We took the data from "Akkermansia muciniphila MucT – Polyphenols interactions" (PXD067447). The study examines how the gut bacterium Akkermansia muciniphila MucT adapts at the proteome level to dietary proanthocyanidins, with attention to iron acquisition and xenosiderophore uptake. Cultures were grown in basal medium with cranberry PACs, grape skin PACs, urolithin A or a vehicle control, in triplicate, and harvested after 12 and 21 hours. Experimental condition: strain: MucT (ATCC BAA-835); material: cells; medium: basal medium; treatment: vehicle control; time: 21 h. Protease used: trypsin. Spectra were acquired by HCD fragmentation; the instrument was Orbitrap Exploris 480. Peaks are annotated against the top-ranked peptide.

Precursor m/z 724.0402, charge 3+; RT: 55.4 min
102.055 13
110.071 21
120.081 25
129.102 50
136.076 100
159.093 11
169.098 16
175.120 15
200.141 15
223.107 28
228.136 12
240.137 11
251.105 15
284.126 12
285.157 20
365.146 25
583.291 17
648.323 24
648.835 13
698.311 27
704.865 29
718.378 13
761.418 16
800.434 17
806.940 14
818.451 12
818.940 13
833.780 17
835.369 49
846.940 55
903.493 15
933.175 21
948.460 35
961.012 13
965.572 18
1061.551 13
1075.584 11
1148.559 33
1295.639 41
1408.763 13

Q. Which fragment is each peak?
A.
- y1 +R, 175.120
- y5, 583.291
- y6 +D, 698.311
- y7 +H, 835.369
- y8 +L, 948.460
- y9 +L, 1061.551
- y10 +S, 1148.559
- y11 +F, 1295.639
- y11++, 648.323
- y12++ +L, 704.865
- y13++ +L, 761.418
- y15++ +GN, 846.940
- y16++ +L, 903.493
- b2 +YS, 251.105
- b3 +N, 365.146
- a2, 223.107
- internal NL-CO, 200.141
- internal NL, 228.136
- internal NLG, 285.157
- Imm-H, 110.071
- Imm-F, 120.081
- Imm-Y, 136.076

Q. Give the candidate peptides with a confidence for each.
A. YSNLGNLLFSLLHDSSYAR [very high, 99%]